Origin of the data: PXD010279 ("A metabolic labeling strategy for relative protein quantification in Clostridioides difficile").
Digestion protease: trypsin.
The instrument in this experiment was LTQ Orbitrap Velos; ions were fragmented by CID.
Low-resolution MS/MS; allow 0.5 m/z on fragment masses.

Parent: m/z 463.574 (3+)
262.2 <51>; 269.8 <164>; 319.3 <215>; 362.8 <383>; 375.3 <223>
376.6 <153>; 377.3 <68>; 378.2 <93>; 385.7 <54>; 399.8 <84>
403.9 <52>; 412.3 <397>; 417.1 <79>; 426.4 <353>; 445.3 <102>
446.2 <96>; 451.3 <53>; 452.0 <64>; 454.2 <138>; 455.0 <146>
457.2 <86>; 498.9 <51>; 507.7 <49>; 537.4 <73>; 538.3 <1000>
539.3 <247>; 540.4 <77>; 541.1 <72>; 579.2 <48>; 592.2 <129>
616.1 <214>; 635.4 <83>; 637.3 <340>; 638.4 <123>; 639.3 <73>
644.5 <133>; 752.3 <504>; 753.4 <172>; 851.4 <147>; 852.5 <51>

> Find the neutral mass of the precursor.
The expression (m/z − 1.00728) × 3 evaluates to 1387.700 Da.

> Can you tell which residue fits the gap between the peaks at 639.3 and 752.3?
The residue matching the gap of 113.0 is leucine or isoleucine (L/I), residue mass 113.1.

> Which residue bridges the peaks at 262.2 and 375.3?
The gap comes to 113.1. The residue that fits is leucine or isoleucine (L/I), residue mass 113.1.

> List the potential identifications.
TGIHDDIVYIDK, probability 99%

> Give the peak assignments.
y2 262.2
y4++ 269.8
y5++ 319.3
y3 375.3
b7++ 376.6
b8++ 426.4
b9-H2O++ 498.9
b9++ 507.7
y4 538.3
y4 isotope 539.3
y10++ 616.1
y11-H2O++ 635.4
y5 637.3
y5 isotope 638.4
b6 639.3
y11++ 644.5
b7 752.3
b7 isotope 753.4
b8 851.4
b8 isotope 852.5

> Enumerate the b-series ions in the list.
b6, b7, b8 and b9.